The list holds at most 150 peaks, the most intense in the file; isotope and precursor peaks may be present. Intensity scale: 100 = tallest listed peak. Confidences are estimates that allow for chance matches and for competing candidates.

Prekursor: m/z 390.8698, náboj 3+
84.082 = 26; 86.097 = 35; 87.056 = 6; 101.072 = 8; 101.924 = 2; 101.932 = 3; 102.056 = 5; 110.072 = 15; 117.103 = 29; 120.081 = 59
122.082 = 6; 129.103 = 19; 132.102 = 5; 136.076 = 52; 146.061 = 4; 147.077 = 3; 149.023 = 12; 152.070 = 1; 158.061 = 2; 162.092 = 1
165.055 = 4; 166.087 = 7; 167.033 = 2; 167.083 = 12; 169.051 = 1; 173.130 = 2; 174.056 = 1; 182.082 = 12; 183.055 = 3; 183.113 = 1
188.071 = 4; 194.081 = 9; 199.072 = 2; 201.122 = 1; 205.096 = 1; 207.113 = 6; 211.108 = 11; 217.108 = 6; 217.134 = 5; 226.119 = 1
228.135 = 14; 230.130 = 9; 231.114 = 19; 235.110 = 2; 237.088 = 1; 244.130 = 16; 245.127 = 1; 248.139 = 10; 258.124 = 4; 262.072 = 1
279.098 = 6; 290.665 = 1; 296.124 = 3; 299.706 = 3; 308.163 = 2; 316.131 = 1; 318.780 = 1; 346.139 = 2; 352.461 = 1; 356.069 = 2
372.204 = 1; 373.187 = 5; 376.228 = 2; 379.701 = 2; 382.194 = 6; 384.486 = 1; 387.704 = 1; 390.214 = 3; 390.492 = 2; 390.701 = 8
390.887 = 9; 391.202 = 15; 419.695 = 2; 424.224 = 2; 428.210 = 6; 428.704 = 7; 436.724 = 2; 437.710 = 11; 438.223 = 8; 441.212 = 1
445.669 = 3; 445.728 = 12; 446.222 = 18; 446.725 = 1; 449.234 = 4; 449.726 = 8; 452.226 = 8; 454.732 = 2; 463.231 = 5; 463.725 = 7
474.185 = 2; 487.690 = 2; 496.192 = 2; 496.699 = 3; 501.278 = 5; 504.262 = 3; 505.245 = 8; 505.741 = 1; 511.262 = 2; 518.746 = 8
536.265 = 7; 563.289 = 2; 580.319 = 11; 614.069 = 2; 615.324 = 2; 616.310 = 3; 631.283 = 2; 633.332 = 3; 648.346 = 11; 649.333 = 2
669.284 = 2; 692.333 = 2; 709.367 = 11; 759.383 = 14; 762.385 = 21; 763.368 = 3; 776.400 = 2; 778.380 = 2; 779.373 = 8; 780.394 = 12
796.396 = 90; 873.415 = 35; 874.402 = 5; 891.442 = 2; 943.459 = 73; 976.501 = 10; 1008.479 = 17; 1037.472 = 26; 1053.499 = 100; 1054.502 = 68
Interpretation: VQFSERKNY - 0.99
Mods: none | Calculated monoisotopic mass: 1169.5829 Da | Precursor mass error: +4.0 ppm | Intensity explained: 49% | Bond coverage: 8 of 8 | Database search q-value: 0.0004 | Taxon: Homo sapiens | Residues whose order the peaks leave open: none
Peak labels: 182.082 is y1, 296.124 is y2, 424.224 is y3, 580.319 is y4, 290.665 is y4^2+, 709.367 is y5, 796.396 is y6, 943.459 is y7, 536.265 is y8^2+, 228.135 is b2, 279.098 is y2-17, 563.289 is y4-17, 692.333 is y5-17, 778.380 is y6-18, 779.373 is y6-17, 463.231 is y7-18^2+, 463.725 is y7-17^2+, 1053.499 is y8-18, 211.108 is b2-17, 207.113 is int FS-28, 235.110 is int FS, 501.278 is int SERK, 84.082 is immonium K-17, 87.056 is immonium N, 101.072 is immonium Q, 102.056 is immonium E, 120.081 is immonium F, 136.076 is immonium Y, 1054.502 is y8-18 M+1

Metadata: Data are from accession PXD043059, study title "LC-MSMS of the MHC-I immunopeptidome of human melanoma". Origin (species): Homo sapiens. Sample conditions: extract: MHC class I immunoprecipitated peptides. Digestion: none; peptides measured without protease treatment. Instrument used: orbitrap.